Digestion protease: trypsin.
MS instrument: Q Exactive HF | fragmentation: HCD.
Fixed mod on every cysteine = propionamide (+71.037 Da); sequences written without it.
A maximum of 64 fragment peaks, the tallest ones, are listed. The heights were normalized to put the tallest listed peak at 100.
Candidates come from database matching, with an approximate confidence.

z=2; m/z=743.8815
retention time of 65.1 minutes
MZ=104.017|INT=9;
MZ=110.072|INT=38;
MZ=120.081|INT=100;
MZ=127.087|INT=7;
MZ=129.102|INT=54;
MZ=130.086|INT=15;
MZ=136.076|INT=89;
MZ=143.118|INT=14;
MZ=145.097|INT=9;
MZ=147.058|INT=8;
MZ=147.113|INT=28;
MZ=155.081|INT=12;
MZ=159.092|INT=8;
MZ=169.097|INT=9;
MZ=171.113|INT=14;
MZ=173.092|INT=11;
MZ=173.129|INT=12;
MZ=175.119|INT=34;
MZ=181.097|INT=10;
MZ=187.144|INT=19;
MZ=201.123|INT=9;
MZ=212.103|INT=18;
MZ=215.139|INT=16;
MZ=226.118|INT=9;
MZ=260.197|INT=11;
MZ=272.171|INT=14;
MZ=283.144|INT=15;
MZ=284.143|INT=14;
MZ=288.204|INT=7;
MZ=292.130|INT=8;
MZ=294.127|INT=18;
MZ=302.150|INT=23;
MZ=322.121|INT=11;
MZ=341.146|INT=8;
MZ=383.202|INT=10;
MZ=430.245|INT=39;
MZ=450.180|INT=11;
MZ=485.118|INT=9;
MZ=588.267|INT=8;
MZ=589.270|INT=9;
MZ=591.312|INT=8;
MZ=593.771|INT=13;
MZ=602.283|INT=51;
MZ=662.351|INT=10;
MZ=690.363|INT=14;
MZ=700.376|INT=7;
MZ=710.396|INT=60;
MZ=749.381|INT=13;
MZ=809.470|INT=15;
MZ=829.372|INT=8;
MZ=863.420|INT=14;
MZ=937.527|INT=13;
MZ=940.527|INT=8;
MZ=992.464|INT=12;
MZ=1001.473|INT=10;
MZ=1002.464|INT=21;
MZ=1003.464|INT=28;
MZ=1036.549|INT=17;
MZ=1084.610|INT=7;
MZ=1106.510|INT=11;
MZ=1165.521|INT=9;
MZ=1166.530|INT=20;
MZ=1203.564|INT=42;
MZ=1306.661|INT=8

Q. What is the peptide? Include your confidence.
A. GLLPNENSASSELR (secure, 99%)

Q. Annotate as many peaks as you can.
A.
* 143.12 = a2+
* 171.11 = b2+
* 175.12 = y1+
* 288.20 = y2+
* 341.15 = PNE internal
* 591.31 = y5+
* 593.77 = y11-NH3++
* 602.28 = y11++
* 662.35 = y6+
* 749.38 = y7+
* 863.42 = y8+
* 992.46 = y9+
* 1106.51 = y10+
* 1203.56 = y11+

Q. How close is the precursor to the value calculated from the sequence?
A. Computed m/z 743.8784, giving +4.1 ppm error.

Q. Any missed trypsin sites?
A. No, none.

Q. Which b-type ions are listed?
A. b2.